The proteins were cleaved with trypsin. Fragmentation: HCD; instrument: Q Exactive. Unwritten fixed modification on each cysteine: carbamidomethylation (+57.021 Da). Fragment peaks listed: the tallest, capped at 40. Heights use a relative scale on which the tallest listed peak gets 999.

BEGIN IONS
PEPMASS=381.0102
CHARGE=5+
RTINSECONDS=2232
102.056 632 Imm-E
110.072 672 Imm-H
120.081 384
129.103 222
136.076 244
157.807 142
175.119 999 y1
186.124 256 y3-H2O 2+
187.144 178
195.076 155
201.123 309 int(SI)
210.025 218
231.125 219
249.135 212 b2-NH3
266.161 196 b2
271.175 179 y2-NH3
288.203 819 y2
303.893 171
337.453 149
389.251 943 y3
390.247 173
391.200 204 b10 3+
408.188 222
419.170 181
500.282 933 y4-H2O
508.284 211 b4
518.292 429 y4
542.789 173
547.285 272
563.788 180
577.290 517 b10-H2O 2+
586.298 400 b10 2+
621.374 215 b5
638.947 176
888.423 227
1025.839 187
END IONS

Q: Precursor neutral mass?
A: Computed: 1900.015 Da. Method: (m/z − 1.00728) × 5.

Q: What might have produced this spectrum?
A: KHLEINPDHSIVETLR
Match probability: 0.99